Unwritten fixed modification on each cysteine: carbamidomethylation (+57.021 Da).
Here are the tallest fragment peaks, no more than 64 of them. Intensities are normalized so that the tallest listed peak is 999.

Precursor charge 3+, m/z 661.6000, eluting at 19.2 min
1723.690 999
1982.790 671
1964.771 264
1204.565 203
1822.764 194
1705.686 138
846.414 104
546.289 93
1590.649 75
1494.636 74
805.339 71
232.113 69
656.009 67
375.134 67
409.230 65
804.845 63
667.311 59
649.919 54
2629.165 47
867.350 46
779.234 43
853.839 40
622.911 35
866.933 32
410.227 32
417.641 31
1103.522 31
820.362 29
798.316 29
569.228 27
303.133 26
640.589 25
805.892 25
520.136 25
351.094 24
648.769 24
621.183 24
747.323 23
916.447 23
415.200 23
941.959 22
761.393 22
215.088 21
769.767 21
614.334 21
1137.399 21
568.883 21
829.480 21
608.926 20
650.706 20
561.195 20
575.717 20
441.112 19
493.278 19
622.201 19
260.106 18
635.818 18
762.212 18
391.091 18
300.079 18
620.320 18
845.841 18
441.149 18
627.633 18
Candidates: {"CVDDCETQEWNHPHR": "99%"}
Modified residues: only the fixed ones
Calculated monoisotopic mass: 1981.7795 Da
Mass error: -0.7 ppm
Share of listed intensity explained: 68%
Cleavages seen: 10 of 14
From protein: Cupin type-2 domain-containing protein (EDS130_LOCUS39814, A0A815PZR9)
Position in protein: 12-26
Residues whose order the peaks leave open: Q8-E9, W10-N11, P13-R15
Peak labels:
- 232.113: a2
- 260.106: b2
- 375.134: b3
- 391.091: int DDC
- 409.230: y3
- 415.200: y6-17^2
- 520.136: int DDCE
- 546.289: y4
- 667.311: y10^2
- 747.323: y11^2
- 779.234: b6
- 804.845: y12^2
- 846.414: y6
- 853.839: y13-17^2
- 1103.522: y8
- 1137.399: b9
- 1204.565: y9
- 1590.649: y12-18
- 1705.686: y13-18
- 1723.690: y13
- 1822.764: y14
- 1982.790: parent

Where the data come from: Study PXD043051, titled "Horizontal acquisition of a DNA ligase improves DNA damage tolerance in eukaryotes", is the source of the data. The sample was taken from Adineta vaga. Conditions of this sample: material: whole animal soluble protein extract. Protein digestion was performed with trypsin. The instrument was timsTOF Pro.